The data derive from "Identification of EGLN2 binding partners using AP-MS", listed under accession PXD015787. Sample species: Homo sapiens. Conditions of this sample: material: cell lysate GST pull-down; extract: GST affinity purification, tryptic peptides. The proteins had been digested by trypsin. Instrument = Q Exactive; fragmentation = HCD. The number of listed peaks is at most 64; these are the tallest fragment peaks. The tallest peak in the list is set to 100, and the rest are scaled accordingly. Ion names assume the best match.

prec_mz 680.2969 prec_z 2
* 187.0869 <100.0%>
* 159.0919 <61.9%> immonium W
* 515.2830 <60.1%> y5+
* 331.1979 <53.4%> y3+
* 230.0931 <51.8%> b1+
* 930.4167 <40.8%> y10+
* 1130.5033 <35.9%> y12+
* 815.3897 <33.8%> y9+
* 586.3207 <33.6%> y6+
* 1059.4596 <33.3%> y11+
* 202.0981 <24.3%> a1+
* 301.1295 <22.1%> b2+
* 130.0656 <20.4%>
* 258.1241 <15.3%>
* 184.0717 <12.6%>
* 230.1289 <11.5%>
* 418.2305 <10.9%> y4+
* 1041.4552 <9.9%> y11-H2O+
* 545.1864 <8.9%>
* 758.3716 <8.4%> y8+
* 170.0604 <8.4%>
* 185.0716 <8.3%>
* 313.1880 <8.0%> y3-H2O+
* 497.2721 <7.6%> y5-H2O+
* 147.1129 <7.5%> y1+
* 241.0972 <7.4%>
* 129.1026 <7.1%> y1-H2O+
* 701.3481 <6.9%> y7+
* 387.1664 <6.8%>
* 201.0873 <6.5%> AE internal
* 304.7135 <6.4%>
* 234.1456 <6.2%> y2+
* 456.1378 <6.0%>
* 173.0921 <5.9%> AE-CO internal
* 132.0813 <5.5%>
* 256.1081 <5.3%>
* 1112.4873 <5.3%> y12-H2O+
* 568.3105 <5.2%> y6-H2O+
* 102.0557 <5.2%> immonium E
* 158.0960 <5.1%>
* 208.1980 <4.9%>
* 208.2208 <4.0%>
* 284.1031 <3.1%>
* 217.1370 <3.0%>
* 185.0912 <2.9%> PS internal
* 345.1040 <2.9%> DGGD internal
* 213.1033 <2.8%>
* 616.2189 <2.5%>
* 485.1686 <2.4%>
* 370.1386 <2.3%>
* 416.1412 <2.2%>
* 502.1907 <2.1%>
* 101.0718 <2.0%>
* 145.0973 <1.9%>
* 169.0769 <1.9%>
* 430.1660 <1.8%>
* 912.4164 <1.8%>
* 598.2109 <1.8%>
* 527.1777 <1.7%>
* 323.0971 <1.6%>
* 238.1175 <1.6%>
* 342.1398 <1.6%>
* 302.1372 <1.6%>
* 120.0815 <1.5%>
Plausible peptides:
1) (+43.01)-WAEDGGDAPSPSK - 85%
Mods: carbamylation on the N-terminus | Elemental formula: C57H82N16O23 | Theoretical neutral mass: 1358.5739 Da | Explained intensity: 67% | Backbone bonds with an ion: 12 of 12 | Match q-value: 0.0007 | Protein match: Prolyl hydroxylase EGLN2 (EGLN2, Q96KS0) | Precursor neutral mass: 1358.579 Da | Residues whose order the peaks leave open: none